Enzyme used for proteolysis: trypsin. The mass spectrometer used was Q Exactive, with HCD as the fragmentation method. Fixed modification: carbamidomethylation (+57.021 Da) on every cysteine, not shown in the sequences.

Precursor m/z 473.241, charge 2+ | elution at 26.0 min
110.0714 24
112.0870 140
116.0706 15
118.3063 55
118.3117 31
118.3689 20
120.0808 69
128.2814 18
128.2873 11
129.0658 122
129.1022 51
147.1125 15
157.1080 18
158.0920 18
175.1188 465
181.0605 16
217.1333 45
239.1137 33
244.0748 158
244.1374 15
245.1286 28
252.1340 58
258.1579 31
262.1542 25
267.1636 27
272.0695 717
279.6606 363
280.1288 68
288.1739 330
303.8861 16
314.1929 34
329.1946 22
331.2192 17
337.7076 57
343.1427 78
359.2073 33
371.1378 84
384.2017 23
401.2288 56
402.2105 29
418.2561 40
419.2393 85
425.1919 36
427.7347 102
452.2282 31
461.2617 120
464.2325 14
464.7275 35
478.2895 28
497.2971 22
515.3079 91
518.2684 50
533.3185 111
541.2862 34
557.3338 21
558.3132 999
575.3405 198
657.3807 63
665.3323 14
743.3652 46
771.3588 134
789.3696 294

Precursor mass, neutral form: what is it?
Applying (m/z − 1.00728) × 2 yields 944.467 Da.

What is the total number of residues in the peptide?
Number of residues: 7.

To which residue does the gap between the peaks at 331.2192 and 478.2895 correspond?
The step is 147.0703; phenylalanine (F) has residue mass 147.0684 and matches it.

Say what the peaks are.
m/z 175.1188: y1 +R
m/z 331.2192: y2 +R
m/z 478.2895: y3 +F
m/z 575.3405: y4 +P
m/z 288.1739: y4(2+)
m/z 337.7076: y5(2+) +V
m/z 272.0695: b2 +[Gln->pyro-Glu]-QC
m/z 371.1378: b3 +V
m/z 771.3588: b6 +PFR
m/z 157.1080: y1-18
m/z 158.0920: y1-17
m/z 314.1929: y2-17
m/z 461.2617: y3-17
m/z 557.3338: y4-18
m/z 558.3132: y4-17
m/z 279.6606: y4-17(2+)
m/z 657.3807: y5-17
m/z 329.1946: y5-17(2+)
m/z 244.0748: a2
m/z 343.1427: a3
m/z 743.3652: a6
m/z 464.2325: precursor-18(2+)
m/z 464.7275: precursor-17(2+)
m/z 217.1333: PF-28 internal
m/z 245.1286: PF internal
m/z 401.2288: PFR internal
m/z 112.0870: imm(R-17)
m/z 120.0808: imm(F)

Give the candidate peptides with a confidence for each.
[Gln->pyro-Glu]-QCVPFRR (confident)

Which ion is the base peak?
The peak at m/z 558.3132 belongs to y4-17, i.e. the last 4 residues (PFRR), charge 1+ after loss of ammonia.